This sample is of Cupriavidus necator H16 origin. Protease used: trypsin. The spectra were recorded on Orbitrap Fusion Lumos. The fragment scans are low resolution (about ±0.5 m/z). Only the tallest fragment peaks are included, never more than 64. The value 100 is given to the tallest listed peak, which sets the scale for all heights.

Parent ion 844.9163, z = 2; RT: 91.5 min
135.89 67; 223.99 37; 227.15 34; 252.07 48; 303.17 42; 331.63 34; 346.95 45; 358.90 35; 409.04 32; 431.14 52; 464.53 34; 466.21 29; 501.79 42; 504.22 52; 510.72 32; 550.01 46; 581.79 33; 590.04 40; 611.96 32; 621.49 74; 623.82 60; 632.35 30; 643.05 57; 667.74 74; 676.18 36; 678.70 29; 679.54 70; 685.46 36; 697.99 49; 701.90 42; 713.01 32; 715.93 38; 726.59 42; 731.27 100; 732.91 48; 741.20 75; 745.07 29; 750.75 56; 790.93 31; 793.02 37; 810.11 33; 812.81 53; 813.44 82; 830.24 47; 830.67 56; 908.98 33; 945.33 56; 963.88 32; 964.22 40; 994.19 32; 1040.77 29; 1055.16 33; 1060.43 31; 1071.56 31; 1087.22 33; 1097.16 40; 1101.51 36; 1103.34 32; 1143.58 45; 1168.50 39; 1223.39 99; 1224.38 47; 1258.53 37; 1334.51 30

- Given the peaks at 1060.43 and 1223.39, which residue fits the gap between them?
  Between the peaks lies a gap of 162.96, matching tyrosine (Y), for which the residue mass is 163.06.

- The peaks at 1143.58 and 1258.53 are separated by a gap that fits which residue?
  Observed difference: 114.95. Matching residue: aspartate (D). Residue mass: 115.03.

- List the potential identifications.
    [-17.0265]-QLLQYDDVANDQRK 99%

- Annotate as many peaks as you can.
  135.89 = immonium Y; 303.17 = y2; 431.14 = y3; 466.21 = b4; 676.18 = y11^2; 731.27 = y6; 732.91 = y12^2; 830.24 = y7; 945.33 = y8; 1060.43 = y9; 1143.58 = b10; 1223.39 = y10; 1224.38 = y10 isotope; 1258.53 = b11; 1334.51 = y11-NH3

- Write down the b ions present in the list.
  b4, b10 and b11.

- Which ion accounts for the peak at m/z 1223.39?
  For m/z 1223.39, the assignment is y10: the last 10 residues (YDDVANDQRK), charge 1+.

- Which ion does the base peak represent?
  The ion at m/z 731.27 is y6, corresponding to the last 6 residues (ANDQRK), charge 1+.